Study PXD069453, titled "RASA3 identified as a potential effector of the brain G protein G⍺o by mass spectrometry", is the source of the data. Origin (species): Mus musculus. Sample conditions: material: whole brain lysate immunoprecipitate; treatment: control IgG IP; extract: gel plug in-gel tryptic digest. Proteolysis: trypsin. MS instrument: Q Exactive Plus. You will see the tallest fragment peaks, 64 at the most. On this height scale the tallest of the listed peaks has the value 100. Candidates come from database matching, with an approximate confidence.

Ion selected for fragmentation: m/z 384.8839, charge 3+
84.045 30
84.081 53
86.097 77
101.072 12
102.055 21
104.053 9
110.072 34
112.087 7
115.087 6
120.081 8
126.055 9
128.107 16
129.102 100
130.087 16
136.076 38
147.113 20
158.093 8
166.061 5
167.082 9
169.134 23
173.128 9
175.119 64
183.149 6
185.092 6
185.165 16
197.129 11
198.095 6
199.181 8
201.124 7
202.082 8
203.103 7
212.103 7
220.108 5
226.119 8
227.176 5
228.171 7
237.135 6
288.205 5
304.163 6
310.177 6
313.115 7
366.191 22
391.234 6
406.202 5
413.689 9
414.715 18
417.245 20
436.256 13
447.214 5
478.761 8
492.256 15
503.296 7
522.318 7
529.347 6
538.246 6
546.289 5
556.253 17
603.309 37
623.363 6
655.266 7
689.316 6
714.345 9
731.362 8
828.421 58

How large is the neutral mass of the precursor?
It is 1151.630 Da, since (m/z − 1.00728) × 3 gives that value.

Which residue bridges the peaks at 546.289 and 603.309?
The observed gap, 57.020, agrees with the residue mass of glycine (G), 57.021.

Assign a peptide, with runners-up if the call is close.
PVKPQGELER (confidence 0.99)

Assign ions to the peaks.
- immonium E-H2O, 84.045
- immonium K-NH3, 84.081
- immonium L/I, 86.097
- immonium Q, 101.072
- immonium E, 102.055
- immonium R-NH3, 112.087
- y1-NH3, 158.093
- a2, 169.134
- y1, 175.119
- b2, 197.129
- y2, 304.163
- y6²⁺, 366.191
- y7-NH3²⁺, 406.202
- y7²⁺, 414.715
- y3, 417.245
- y8²⁺, 478.761
- y4, 546.289
- y5, 603.309
- y6-NH3, 714.345
- y6, 731.362
- y7, 828.421

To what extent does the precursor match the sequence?
That is an error of 0.0 ppm, since the calculated m/z is 384.8839.